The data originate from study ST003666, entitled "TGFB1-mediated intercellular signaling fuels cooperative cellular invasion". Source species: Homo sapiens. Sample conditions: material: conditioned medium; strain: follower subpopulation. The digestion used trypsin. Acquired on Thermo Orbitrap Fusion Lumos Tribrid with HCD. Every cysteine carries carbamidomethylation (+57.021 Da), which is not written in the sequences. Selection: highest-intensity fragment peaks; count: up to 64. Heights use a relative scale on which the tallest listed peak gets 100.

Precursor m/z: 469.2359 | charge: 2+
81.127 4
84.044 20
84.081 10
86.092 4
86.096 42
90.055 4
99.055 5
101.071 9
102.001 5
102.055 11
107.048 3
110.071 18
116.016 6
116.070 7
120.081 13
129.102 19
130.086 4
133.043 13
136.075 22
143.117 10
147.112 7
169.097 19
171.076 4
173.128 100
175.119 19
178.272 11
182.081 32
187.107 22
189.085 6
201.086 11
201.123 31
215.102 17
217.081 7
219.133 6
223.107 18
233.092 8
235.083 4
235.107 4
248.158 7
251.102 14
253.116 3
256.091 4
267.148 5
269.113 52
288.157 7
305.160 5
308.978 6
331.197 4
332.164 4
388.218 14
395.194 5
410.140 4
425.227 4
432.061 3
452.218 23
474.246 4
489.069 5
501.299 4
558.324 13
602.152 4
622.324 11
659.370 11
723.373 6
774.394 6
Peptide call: VDTGIGM[+15.9949]TK
Probability: 0.90
Modifications: oxidation on M7 | Molecular formula: C38H68N10O15S | Precursor mass error: -1.5 ppm | Share of listed intensity explained: 30% | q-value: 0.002 | Order taken from the database: V1-D2, G4-I5
Identified fragments:
81.127 4 unassigned
84.044 20 unassigned
84.081 10 Imm-K-17
86.092 4 unassigned
86.096 42 Imm-L/I
90.055 4 unassigned
99.055 5 unassigned
101.071 9 unassigned
102.001 5 unassigned
102.055 11 unassigned
107.048 3 unassigned
110.071 18 unassigned
116.016 6 unassigned
116.070 7 unassigned
120.081 13 unassigned
129.102 19 y1-18
130.086 4 y1-17
133.043 13 unassigned
136.075 22 unassigned
143.117 10 unassigned
147.112 7 y1
169.097 19 unassigned
171.076 4 unassigned
173.128 100 unassigned
175.119 19 unassigned
178.272 11 unassigned
182.081 32 unassigned
187.107 22 a2
189.085 6 unassigned
201.086 11 unassigned
201.123 31 unassigned
215.102 17 b2
217.081 7 unassigned
219.133 6 unassigned
223.107 18 unassigned
233.092 8 unassigned
235.083 4 unassigned
235.107 4 unassigned
248.158 7 y2
251.102 14 unassigned
253.116 3 unassigned
256.091 4 unassigned
267.148 5 unassigned
269.113 52 unassigned
288.157 7 a3
305.160 5 unassigned
308.978 6 unassigned
331.197 4 y3-64
332.164 4 unassigned
388.218 14 y4-64
395.194 5 y3
410.140 4 unassigned
425.227 4 unassigned
432.061 3 unassigned
452.218 23 y4
474.246 4 unassigned
489.069 5 unassigned
501.299 4 y5-64
558.324 13 y6-64
602.152 4 unassigned
622.324 11 y6
659.370 11 y7-64
723.373 6 y7
774.394 6 y8-64